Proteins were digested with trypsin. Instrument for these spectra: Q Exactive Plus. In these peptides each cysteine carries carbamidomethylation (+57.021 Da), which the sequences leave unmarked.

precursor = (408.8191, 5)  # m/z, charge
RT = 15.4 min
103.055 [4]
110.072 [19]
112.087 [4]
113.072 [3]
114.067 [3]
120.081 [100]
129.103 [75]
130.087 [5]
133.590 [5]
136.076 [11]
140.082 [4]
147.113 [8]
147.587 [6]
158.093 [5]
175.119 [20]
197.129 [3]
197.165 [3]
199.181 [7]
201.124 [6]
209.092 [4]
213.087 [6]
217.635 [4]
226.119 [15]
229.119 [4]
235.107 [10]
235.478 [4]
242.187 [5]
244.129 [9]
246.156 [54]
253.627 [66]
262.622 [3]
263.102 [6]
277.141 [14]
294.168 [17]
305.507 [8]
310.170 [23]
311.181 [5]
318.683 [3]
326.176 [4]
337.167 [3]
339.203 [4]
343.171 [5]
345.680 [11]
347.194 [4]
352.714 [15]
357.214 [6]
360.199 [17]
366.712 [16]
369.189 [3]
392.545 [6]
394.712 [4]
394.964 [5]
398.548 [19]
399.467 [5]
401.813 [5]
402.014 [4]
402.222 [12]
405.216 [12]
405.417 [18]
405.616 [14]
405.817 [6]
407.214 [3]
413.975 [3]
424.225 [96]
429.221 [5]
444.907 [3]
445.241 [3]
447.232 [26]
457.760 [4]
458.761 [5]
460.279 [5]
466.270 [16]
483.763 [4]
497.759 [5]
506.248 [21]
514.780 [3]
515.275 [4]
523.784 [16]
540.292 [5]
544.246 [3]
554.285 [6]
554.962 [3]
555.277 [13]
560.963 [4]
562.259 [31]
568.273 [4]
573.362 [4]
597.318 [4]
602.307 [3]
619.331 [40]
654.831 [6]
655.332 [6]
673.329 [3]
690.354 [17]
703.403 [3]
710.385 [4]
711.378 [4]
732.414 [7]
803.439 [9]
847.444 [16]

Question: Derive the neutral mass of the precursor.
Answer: First m/z − 1.00728, then × 5: 2039.059 Da.

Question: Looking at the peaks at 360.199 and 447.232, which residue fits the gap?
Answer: The residue matching the gap of 87.033 is serine (S), residue mass 87.032.

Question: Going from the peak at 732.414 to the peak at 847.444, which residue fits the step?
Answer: It works out to 115.030, which fits aspartate (D) (residue mass 115.027).

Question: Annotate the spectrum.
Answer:
175.12: y1 +R
246.16: y2 +A
360.20: y3 +N
447.23: y4 +S
562.26: y5 +D
690.35: y6 +K
345.68: y6^2+
803.44: y7 +L
402.22: y7^2+
466.27: y8^2+ +K
311.18: y8^3+
523.78: y9^2+ +D
597.32: y10^2+ +F
398.55: y10^3+
654.83: y11^2+ +D
711.38: y12^2+ +I
294.17: b2 +HR
147.59: b2^2+
506.25: b4 +PD
253.63: b4^2+
619.33: b5 +L
310.17: b5^2+
732.41: b6 +I
366.71: b6^2+
847.44: b7 +D
424.23: b7^2+
497.76: b8^2+ +F
555.28: b9^2+ +D
560.96: b14^3+
158.09: y1-NH3
343.17: y3-NH3
429.22: y4-H2O
544.25: y5-H2O
673.33: y6-NH3
337.17: y6-NH3^2+
457.76: y8-NH3^2+
514.78: y9-H2O^2+
515.28: y9-NH3^2+
277.14: b2-NH3
602.31: b5-NH3
405.22: precursor-H2O^5+
405.42: precursor-NH3^5+
201.12: int(DL-CO)
213.09: int(PD)
229.12: int(DL)
235.11: int(DF-CO)
242.19: int(KL)
244.13: int(DK)
263.10: int(DF)
357.21: int(DKL)
369.19: int(RPD)
554.29: int(PDLID)
110.07: Imm-H
112.09: Imm-R-NH3
120.08: Imm-F
405.62: precursor-NH3^5+ isotope
405.82: precursor-NH3^5+ 2nd isotope
655.33: y11^2+ isotope

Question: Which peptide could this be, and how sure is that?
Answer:
1) HRPDLIDFDKLKDSNAR: very high, 99%

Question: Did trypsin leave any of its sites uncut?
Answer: Total missed: 2 (after K10 and K12).

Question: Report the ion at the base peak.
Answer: The ion Imm-F accounts for m/z 120.081: the immonium ion of phenylalanine.

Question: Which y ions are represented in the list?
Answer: y1, y2, y3, y4, y5, y6, y7, y8, y9, y10, y11 and y12.